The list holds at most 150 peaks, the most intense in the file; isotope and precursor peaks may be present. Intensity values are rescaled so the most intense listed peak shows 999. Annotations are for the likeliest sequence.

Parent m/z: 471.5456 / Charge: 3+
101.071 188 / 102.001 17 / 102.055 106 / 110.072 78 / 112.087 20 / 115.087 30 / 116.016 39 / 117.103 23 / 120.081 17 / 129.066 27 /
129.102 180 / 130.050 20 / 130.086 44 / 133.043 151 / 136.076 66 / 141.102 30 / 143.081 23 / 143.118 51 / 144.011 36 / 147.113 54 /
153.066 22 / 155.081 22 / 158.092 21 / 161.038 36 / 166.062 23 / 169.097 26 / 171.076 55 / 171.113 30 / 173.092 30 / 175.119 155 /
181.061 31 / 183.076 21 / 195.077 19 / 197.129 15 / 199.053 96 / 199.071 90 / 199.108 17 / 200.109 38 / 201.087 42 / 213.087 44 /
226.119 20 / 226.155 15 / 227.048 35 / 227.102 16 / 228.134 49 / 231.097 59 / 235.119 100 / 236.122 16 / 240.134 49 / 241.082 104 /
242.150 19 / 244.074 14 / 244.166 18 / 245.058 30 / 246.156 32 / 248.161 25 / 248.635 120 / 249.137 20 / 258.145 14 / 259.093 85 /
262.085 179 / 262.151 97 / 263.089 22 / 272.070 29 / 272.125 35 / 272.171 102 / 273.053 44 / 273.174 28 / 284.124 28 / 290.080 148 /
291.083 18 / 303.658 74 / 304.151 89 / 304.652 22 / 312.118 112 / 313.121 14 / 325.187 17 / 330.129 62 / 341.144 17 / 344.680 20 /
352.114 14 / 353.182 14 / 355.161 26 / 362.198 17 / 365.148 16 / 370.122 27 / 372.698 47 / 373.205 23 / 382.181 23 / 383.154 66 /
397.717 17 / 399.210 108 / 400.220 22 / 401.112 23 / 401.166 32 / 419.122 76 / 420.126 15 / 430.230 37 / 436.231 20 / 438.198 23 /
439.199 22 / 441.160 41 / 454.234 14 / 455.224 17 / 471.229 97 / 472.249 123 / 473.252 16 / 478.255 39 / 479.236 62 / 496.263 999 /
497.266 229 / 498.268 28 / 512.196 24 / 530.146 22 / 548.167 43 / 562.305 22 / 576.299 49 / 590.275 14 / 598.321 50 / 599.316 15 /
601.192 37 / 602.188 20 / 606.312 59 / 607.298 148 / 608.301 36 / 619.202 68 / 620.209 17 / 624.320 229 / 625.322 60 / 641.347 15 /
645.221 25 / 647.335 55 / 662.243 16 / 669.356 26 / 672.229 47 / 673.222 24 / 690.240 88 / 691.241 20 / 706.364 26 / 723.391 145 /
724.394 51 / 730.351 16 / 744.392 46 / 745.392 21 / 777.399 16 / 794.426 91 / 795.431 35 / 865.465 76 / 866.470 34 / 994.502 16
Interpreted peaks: 175.12 y1 +R; 262.15 y2 +S; 399.21 y3 +H; 200.11 y3(2+); 496.26 y4 +P; 248.64 y4(2+); 624.32 y5 +Q; 723.39 y6 +V; 362.20 y6(2+); 794.43 y7 +A; 397.72 y7(2+); 865.47 y8 +A; 994.50 y9 +E; 290.08 b2 +C[Carbamidomethyl]E; 419.12 b3 +E; 548.17 b4 +E; 619.20 b5 +A; 690.24 b6 +A; 158.09 y1-NH3; 382.18 y3-NH3; 478.26 y4-H2O; 479.24 y4-NH3; 606.31 y5-H2O; 607.30 y5-NH3; 303.66 y5-H2O(2+); 304.15 y5-NH3(2+); 706.36 y6-NH3; 777.40 y7-NH3; 272.07 b2-H2O; 401.11 b3-H2O; 601.19 b5-H2O; 672.23 b6-H2O; 133.04 a1; 262.09 a2; 662.24 a6; 115.09 internal-AA-CO; 143.08 internal-AA; 143.12 internal-AV-CO; 171.11 internal-AV; 173.09 internal-EA-CO; 183.08 internal-EA-H2O; 201.09 internal-EA; 226.12 internal-QP; 228.13 internal-VQ; 231.10 internal-EE-CO; 235.12 internal-PH; 241.08 internal-EE-H2O; 242.15 internal-AAV; 259.09 internal-EE; 272.13 internal-EAA; 312.12 internal-EEA-H2O; 325.19 internal-VQP; 330.13 internal-EEA; 401.17 internal-EEAA; 101.07 Imm-Q; 102.06 Imm-E; 110.07 Imm-H; 112.09 Imm-R-NH3; 236.12 internal-PH M+1; 249.14 y4(2+) M+1; 263.09 a2 M+1; 291.08 b2 M+1; 304.65 y5-NH3(2+) M+1; 313.12 internal-EEA-H2O M+1; 420.13 b3 M+1; 497.27 y4 M+1; 498.27 y4 M+2; 608.30 y5-NH3 M+1; 620.21 b5 M+1; 625.32 y5 M+1; 691.24 b6 M+1; 724.39 y6 M+1; 795.43 y7 M+1; 866.47 y8 M+1
Peptide: C[Carbamidomethyl]EEEAAVQPHSR (0.99)
PTMs: carbamidomethylation on C1 | Formula: C56H89N19O22S | Explained intensity: 68% | Backbone bonds with an ion: 10 of 11 | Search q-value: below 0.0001 | Precursor neutral mass: 1411.615 Da | Order taken from the database: C1-E2

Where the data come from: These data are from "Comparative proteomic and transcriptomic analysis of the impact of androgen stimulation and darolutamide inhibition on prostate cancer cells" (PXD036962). The material is from Homo sapiens. Experimental condition: strain: VCaP; material: prostate cancer cell line. Protein cleavage by trypsin. Setup: Q Exactive Plus, HCD.